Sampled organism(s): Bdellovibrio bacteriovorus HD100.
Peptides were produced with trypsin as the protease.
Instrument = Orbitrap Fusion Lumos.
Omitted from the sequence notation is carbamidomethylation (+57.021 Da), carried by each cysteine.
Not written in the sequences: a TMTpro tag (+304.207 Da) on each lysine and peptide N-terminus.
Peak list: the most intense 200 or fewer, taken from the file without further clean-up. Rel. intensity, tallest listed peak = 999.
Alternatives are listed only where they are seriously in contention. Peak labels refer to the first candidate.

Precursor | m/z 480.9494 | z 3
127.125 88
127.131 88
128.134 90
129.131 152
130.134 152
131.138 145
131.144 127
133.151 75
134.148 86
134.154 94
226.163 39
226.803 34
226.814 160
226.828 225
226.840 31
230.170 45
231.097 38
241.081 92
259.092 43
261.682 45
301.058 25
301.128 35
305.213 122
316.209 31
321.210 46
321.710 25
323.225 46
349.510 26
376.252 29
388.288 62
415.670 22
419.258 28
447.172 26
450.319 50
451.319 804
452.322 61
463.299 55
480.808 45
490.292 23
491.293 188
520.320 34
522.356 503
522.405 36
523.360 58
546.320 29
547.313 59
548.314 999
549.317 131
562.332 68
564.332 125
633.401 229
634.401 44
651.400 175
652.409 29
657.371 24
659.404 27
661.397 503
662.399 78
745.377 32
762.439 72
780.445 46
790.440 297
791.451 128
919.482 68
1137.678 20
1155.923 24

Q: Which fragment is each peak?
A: {"127.125": "reporter", "127.131": "reporter", "128.134": "reporter", "129.131": "reporter", "130.134": "reporter", "131.138": "reporter", "131.144": "reporter", "133.151": "reporter", "134.148": "reporter", "134.154": "reporter", "226.163": "y1²⁺", "231.097": "internal-EE-CO", "241.081": "internal-EE-H2O", "259.092": "internal-EE", "261.682": "y2²⁺", "305.213": "whole tag", "451.319": "y1", "452.322": "y1 M+1", "463.299": "a1", "491.293": "b1", "520.320": "a2", "522.356": "y2", "523.360": "y2 M+1", "548.314": "b2", "549.317": "b2 M+1", "633.401": "a3", "634.401": "a3 M+1", "651.400": "y3", "661.397": "b3", "662.399": "b3 M+1", "780.445": "y4", "790.440": "b4", "919.482": "b5"}

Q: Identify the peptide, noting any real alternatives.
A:
* WGIEEAK	confident

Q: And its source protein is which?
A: site-specific DNA-methyltransferase (adenine-specific) (hsdM, Q6MH61), residues 295 to 301.

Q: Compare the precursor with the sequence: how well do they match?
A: By calculation the m/z is 480.9496, which means an error of -0.4 ppm.

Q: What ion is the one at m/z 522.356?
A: It is y2 at m/z 522.356: the last 2 residues (AK), charge 1+.